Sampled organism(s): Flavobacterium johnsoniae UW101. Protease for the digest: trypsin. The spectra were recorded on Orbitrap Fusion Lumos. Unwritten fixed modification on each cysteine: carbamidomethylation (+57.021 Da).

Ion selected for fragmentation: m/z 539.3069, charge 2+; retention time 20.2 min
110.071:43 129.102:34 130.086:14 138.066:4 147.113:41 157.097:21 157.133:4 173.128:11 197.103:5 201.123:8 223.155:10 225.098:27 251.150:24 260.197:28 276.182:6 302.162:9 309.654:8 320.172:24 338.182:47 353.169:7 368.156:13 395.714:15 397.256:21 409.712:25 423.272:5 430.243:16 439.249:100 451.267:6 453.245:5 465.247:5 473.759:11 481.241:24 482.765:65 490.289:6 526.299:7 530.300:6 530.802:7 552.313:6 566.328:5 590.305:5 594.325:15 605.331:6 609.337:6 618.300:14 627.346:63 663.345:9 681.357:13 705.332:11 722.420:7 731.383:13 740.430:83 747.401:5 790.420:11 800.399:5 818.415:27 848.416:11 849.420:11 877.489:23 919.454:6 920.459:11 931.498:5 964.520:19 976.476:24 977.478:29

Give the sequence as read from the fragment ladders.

Neutral precursor mass: 1076.599 Da, from m/z 539.3069 at charge 2+.

The y ions, taken from the C-terminus, build up from water plus a proton (19.018):
y1 147.113: +128.095 = K
y2 260.197: +113.084 = L/I
y3 397.256: +137.059 = H
y4 526.299: +129.043 = E
y5 627.346: +101.047 = T
y6 740.430: +113.084 = L/I
y7 877.489: +137.059 = H
y8 964.520: +87.031 = S
Remaining mass between the last y ion and MH+: 113.09 = L/I

b ladder as read from the N-terminus, with a proton (1.007) as the base:
b2 201.123: +200.116 = possibly L/I + S, or T + V (order not shown)
b3 338.182: +137.059 = H
b4 451.267: +113.085 = L/I
b5 552.313: +101.046 = T
b6 681.357: +129.044 = E
b7 818.415: +137.058 = H
b8 931.498: +113.083 = L/I
MH+ less water exceeds the last b ion by 128.10, corresponding to K

matched_peptide = ISHLTEHLK; calculated_mass = 1076.598 Da. The steps do not tell L from I, so the letters chosen there are not shown by the ladders.

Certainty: very high
Annotation:
110.071: imm H
129.102: y(1)-H2O
130.086: y(1)-NH3
147.113: y(1)
173.128: a(2)
197.103: int(SH-CO)
201.123: b(2)
223.155: int(HL-CO)
225.098: int(SH)
251.150: int(HL)
260.197: y(2)
320.172: b(3)-H2O
338.182: b(3)
368.156: int(TEH)
397.256: y(3)
409.712: b(7) 2+
423.272: a(4)
430.243: y(7)-H2O 2+
439.249: y(7) 2+
451.267: b(4)
473.759: y(8)-H2O 2+
481.241: int(HLTE)
482.765: y(8) 2+
526.299: y(4)
530.300: parent-H2O 2+
530.802: parent-H2O 2+ isotope
552.313: b(5)
609.337: y(5)-H2O
627.346: y(5)
663.345: b(6)-H2O
681.357: b(6)
722.420: y(6)-H2O
740.430: y(6)
790.420: a(7)
800.399: b(7)-H2O
818.415: b(7)
877.489: y(7)
931.498: b(8)
964.520: y(8)